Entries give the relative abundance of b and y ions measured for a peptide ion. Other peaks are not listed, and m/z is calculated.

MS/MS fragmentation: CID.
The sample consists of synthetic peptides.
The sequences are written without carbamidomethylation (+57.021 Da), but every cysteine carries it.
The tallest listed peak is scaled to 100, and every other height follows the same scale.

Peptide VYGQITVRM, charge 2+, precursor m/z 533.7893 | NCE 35
(253.641, 2) "y4^2"
(263.139, 32) "b2"
(306.159, 13) "y2"
(320.160, 5) "b3"
(374.213, 2) "y6^2"
(402.723, 22) "y7^2"
(405.228, 11) "y3"
(448.219, 17) "b4"
(459.264, 43) "b8^2"
(484.255, 20) "y8^2"
(506.276, 78) "y4"
(561.303, 18) "b5"
(619.360, 43) "y5"
(662.351, 4) "b6"
(747.418, 8) "y6"
(761.419, 5) "b7"
(804.440, 100) "y7"
(917.520, 10) "b8"
(967.503, 6) "y8"

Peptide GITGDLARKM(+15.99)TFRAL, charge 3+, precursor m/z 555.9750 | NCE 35
(171.113, 2) "b2"
(272.160, 3) "b3"
(441.747, 2) "y7^2"
(444.209, 2) "b5"
(506.309, 2) "y4"
(519.797, 8) "y8^2"
(530.284, 1) "b10^2"
(607.356, 2) "y5"
(611.858, 12) "y10^2"
(669.372, 10) "y11^2"
(697.882, 27) "y12^2"
(748.406, 100) "y13^2"
(754.392, 2) "y6"
(767.912, 3) "b14^2"
(912.526, 2) "b9"

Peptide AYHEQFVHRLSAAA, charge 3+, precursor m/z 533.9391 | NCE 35
(235.108, 4) "b2"
(319.161, 4) "y4"
(363.206, 8) "y7^2"
(372.167, 8) "b3"
(388.672, 1) "b6^2"
(412.741, 3) "y8^2"
(432.245, 4) "y5"
(438.206, 3) "b7^2"
(486.275, 3) "y9^2"
(501.209, 17) "b4"
(506.735, 12) "b8^2"
(550.304, 3) "y10^2"
(584.786, 12) "b9^2"
(588.346, 8) "y6"
(614.825, 18) "y11^2"
(629.268, 4) "b5"
(641.328, 13) "b10^2"
(683.355, 92) "y12^2"
(684.844, 30) "b11^2"
(720.363, 53) "b12^2"
(725.405, 25) "y7"
(755.881, 100) "b13^2"
(764.886, 9) "y13^2"
(776.336, 9) "b6"
(824.474, 3) "y8"
(875.405, 5) "b7"

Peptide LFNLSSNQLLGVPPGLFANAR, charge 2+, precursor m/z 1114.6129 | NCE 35
(845.463, 1) "y8"
(942.516, 100) "y9"
(1017.536, 1) "b9"
(1041.584, 2) "y10"
(1098.605, 9) "y11"
(1130.620, 3) "b10"
(1187.642, 1) "b11"
(1211.690, 2) "y12"
(1286.710, 44) "b12"

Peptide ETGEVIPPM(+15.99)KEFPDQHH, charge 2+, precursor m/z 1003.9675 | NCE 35
(417.162, 1) "b4"
(421.194, 6) "y3"
(516.230, 5) "b5"
(629.314, 12) "b6"
(633.274, 12) "y5"
(641.288, 1) "y10^2"
(689.814, 51) "y11^2"
(746.356, 10) "y12^2"
(780.342, 9) "y6"
(795.890, 1) "y13^2"
(857.903, 2) "b15^2"
(888.922, 5) "y15^2"
(909.385, 3) "y7"
(926.433, 27) "b16^2"
(939.446, 8) "y16^2"
(970.455, 6) "b9"
(1037.480, 3) "y8"
(1184.515, 2) "y9"
(1227.593, 5) "b11"
(1281.568, 5) "y10"
(1374.661, 10) "b12"
(1378.621, 100) "y11"
(1491.705, 4) "y12"
(1586.741, 13) "b14"
(1714.799, 3) "b15"
(1851.858, 3) "b16"

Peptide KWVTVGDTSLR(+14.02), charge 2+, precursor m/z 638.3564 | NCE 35
(189.135, 7) "y1"
(302.219, 11) "y2"
(303.166, 5) "y5^2"
(315.182, 11) "b2"
(331.677, 1) "y6^2"
(336.197, 2) "b6^2"
(381.211, 1) "y7^2"
(389.251, 4) "y3"
(393.711, 3) "b7^2"
(414.250, 20) "b3"
(431.735, 3) "y8^2"
(444.235, 4) "b8^2"
(481.269, 3) "y9^2"
(487.751, 10) "b9^2"
(490.298, 41) "y4"
(515.298, 20) "b4"
(544.293, 8) "b10^2"
(574.309, 35) "y10^2"
(605.325, 12) "y5"
(614.366, 44) "b5"
(662.347, 98) "y6"
(671.388, 9) "b6"
(761.415, 33) "y7"
(786.414, 21) "b7"
(862.463, 100) "y8"
(887.462, 5) "b8"
(961.531, 90) "y9"
(974.494, 10) "b9"
(1087.578, 11) "b10"
(1147.611, 80) "y10"